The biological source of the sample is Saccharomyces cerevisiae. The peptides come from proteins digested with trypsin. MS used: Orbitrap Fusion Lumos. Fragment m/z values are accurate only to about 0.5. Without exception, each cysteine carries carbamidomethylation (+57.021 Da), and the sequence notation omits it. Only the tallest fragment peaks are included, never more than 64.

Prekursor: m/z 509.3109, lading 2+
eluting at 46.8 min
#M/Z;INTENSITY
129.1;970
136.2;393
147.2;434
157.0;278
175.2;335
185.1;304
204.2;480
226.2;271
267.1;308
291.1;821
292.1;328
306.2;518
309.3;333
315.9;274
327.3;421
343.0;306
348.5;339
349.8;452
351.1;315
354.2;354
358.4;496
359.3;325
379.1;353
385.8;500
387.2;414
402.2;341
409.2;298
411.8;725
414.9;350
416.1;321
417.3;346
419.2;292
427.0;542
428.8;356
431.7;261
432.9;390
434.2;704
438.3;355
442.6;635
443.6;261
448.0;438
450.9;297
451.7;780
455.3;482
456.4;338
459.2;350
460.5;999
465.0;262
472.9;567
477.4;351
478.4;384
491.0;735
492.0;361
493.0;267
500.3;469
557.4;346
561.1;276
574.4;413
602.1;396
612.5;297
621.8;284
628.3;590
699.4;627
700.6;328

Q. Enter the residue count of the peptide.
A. Residues: 10.

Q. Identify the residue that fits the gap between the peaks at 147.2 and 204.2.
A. Gap 57.0: glycine (G), residue mass 57.0.

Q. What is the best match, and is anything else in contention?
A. RVTSALVSGK
Probability: 98%
Alternative assignments: none in contention

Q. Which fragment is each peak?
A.
129.1: a1 or y1-H2O
147.2: y1
204.2: y2
291.1: y3
500.3: precursor-H2O²⁺
574.4: y6

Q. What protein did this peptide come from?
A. Probable mannosyltransferase KTR3 (KTR3, P38130), residues 135 to 144.

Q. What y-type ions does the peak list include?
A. y1, y2, y3 and y6.

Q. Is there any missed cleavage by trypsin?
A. 1 missed, following R1.